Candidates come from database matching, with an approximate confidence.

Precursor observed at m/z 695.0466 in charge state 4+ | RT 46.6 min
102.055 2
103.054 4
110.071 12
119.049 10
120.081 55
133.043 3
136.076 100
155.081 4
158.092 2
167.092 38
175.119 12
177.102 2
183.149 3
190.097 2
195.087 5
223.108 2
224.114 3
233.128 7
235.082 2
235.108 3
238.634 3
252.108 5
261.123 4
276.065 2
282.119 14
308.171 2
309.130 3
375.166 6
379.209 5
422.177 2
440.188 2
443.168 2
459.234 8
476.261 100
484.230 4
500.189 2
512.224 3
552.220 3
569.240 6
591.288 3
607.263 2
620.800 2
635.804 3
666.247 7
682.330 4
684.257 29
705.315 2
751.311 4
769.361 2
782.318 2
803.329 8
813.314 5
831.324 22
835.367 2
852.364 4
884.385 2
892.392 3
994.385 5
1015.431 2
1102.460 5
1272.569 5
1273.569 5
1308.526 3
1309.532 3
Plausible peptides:
- (cam)-HSGTEDFYPYNHGISYTC(cam)DPGFR 0.55
- H(cam)SGTEDFYPYNHGISYTC(cam)DPGFR 0.35
The doubt is over which residue is modified.
Precursor neutral mass: 2776.157 Da
Ions assigned, taking the likeliest candidate:
y1 175.119
y3 379.209
y4 476.261
y4++ 238.634
y5 591.288
y6 751.311
y7 852.364
y8 1015.431
y9 1102.460
y11 1272.569
y12++ 705.315
y15++ 892.392
b1 195.087
b2 282.119
b4 440.188
b6 684.257
b7 831.324
b8 994.385
y1-NH3 158.092
y4-NH3 459.234
b4-H2O 422.177
b6-H2O 666.247
b7-H2O 813.314
a1 167.092
a7 803.329
int PG 155.081
int NH-CO 224.114
int YP-CO 233.128
int NH 252.108
int YP 261.123
int C(cam)D 276.065
int HGI 308.171
int NHG 309.130
int PYN 375.166
int PYNH 512.224
int PYNHGI 682.330
immonium E 102.055
immonium H 110.071
immonium F 120.081
immonium C(cam) 133.043
immonium Y 136.076
y11 13C 1273.569

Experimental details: The biological source of the sample is Mus musculus. Sample conditions: strain: CD1; material: plasma; extract: heparin-bound fraction; health: normal pancreas. Digested with trypsin. MS/MS acquired on Q Exactive.